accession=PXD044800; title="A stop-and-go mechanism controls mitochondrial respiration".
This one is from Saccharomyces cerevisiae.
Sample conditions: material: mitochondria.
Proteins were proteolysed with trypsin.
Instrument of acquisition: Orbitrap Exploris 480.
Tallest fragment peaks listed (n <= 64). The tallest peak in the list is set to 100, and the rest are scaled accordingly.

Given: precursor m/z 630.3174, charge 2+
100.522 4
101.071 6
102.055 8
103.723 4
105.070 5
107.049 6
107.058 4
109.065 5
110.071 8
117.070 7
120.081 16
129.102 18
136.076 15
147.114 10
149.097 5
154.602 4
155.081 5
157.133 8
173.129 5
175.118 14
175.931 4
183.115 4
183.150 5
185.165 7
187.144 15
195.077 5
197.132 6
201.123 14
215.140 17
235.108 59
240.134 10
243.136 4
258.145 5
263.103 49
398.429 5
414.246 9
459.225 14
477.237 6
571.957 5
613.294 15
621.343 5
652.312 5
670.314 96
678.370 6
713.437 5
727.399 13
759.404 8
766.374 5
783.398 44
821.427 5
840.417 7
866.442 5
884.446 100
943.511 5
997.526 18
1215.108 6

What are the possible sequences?
DFITLGSSTYR (high)

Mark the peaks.
y(1) 175.118
y(5) 613.294
y(6) 670.314
y(7) 783.398
y(8) 884.446
y(9) 997.526
b(2) 263.103
b(4) 477.237
y(7)-NH3 766.374
y(8)-H2O 866.442
b(4)-H2O 459.225
a(2) 235.108
IT-CO internal 187.144
IT internal 215.140
LGS-H2O internal 240.134
LGS internal 258.145
imm. F 120.081
imm. Y 136.076

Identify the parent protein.
Ammonia transport outward protein 3 (ATO3, Q12359), residues 48 to 58.

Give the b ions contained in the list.
b2 and b4.

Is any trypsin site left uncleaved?
No missed sites.

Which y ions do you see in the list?
y1, y5, y6, y7, y8 and y9.